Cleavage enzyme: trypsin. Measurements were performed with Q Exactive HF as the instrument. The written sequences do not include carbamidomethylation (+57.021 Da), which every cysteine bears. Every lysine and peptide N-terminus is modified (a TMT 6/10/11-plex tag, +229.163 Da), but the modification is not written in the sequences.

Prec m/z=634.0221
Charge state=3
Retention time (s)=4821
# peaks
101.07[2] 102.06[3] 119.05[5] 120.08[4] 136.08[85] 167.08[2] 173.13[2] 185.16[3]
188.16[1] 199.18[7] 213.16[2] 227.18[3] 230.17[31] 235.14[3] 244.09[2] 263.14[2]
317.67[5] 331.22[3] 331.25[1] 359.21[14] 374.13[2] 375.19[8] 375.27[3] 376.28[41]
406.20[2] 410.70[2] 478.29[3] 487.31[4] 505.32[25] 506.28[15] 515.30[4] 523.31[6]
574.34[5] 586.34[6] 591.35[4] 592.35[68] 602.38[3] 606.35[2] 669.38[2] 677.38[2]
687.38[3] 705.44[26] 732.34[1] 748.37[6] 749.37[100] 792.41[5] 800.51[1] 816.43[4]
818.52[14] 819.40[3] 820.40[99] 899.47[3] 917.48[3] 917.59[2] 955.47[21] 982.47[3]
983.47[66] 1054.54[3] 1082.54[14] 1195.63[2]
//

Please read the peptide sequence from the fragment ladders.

Given a precursor m/z of 634.0221 and a charge of 3+, the neutral mass equals 1899.044 Da.

Start at 19.018 (water plus a proton) and follow the y series from the C-terminus:
y1 376.28: +357.26 = K(+229.16)
y2 505.32: +129.04 = E
y3 592.35: +87.03 = S
y4 705.44: +113.09 = L/I
y5 818.52: +113.08 = L/I
y6 917.59: +99.07 = V
Intact peptide (MH+) less the final y ion: 982.46 = residues not identified by this step

The b-ion series, read from the N-terminus, with a start of 1.007 (one proton):
b1 359.21: +358.20 = E with the terminal +229.16
b2 506.28: +147.07 = F
b4 749.37: +243.09 = a gap that could be D + Q, or E + N, or G + W
b5 820.40: +71.03 = A
b6 983.47: +163.07 = Y
b7 1082.54: +99.07 = V
b8 1195.63: +113.09 = L/I

Putting the steps together: EF<243.09>AYVLLSEK. This is not a full sequence. Mass does not tell L from I, so L stands for either.

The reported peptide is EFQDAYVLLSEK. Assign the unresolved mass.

243.09 = QD (calculated 243.086)
Whole peptide: calculated 1899.040 Da, measured 1899.044.

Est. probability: 0.99
Fragment matches: imm Q 101.07, imm E 102.06, imm F 120.08, imm Y 136.08, VL-28 internal 185.16, LL-28 internal 199.18, VL internal 213.16, LL internal 227.18, intact tag 230.17, YV-28 internal 235.14, QD internal 244.09, YV internal 263.14, a1 331.22, b1 359.21, y1 376.28, a2 478.29, y2-18 487.31, y2 505.32, b2 506.28, y3-18 574.34, y3 592.35, a3 606.35, y4 705.44, b4-17 732.34, b4 749.37, a5 792.41, y5-18 800.51, y5 818.52, b5 820.40, y6 917.59, a6 955.47, b6 983.47, a7 1054.54, b7 1082.54, b8 1195.63